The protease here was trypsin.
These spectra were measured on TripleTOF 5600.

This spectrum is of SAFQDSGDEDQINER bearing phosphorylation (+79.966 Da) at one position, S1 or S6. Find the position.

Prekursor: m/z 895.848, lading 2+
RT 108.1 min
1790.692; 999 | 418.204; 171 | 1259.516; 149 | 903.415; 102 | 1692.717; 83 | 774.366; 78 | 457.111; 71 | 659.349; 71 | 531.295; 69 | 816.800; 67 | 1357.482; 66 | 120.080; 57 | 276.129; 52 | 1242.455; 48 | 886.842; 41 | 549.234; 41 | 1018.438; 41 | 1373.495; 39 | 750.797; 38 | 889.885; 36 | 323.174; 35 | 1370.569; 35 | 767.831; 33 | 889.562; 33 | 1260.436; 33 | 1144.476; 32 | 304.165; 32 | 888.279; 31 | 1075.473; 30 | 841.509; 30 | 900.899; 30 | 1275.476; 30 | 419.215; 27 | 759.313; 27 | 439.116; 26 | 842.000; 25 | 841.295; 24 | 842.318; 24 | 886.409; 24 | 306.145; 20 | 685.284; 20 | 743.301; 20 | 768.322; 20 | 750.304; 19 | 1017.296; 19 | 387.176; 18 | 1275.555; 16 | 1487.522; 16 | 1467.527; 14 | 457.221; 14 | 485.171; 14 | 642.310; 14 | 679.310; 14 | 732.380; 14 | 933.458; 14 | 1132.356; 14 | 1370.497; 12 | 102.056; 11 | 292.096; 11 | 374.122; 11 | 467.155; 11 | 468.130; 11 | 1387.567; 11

y13²⁺ at 816.800, y10 at 1242.455 and y11 at 1357.482: consistent with S6, not with S1. The site is S6, and the peptide is written SAFQDS[+79.9663]GDEDQINER.

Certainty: high
Peaks accounted for:
1790.692: parent
418.204: y3
1259.516: y11-H3PO4
903.415: y7
774.366: y6
659.349: y5
531.295: y4
816.800: y13²⁺
1357.482: y11
120.080: F immonium
1242.455: y10
886.842: parent-H2O²⁺
549.234: b5
1018.438: y8
1373.495: b12
767.831: y13-H3PO4²⁺
1144.476: y10-H3PO4
304.165: y2
888.279: b8
1075.473: y9
306.145: b3
1487.522: b13
1467.527: y12-H2O
642.310: y5-NH3
1132.356: b10
102.056: E immonium
1387.567: y12-H3PO4